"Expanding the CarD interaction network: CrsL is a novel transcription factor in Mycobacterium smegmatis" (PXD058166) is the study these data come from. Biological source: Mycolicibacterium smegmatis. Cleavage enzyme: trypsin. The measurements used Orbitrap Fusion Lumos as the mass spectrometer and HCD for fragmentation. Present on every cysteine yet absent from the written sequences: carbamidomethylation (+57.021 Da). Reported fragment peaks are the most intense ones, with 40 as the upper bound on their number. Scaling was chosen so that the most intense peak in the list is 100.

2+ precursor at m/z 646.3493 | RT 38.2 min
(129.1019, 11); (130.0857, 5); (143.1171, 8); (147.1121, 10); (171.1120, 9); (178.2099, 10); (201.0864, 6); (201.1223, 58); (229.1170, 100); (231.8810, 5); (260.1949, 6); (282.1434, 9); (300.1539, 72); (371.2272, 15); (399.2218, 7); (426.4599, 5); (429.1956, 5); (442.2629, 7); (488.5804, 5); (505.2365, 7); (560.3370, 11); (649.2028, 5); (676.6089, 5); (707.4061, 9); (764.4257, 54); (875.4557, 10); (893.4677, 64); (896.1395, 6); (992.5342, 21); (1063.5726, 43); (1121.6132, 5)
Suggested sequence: VEAVEGFTQAIK
Posterior probability: 99%
Chemical formula: C58H94N14O19
Theoretical neutral mass: 1290.6820 Da
Backbone bonds with an ion: 8 of 11
Measured neutral mass: 1290.684 Da
Order taken from the database: V1-E2, T8-A10
Assignments:
- 147.1121: y1
- 260.1949: y2
- 560.3370: y5
- 707.4061: y6
- 764.4257: y7
- 893.4677: y8
- 992.5342: y9
- 1063.5726: y10
- 229.1170: b2
- 300.1539: b3
- 399.2218: b4
- 129.1019: y1-18
- 130.0857: y1-17
- 442.2629: y4-17
- 875.4557: y8-18
- 282.1434: b3-18
- 201.1223: a2
- 371.2272: a4
- 143.1171: AV-28 internal
- 171.1120: AV internal
- 201.0864: EA internal
- 429.1956: EAVE internal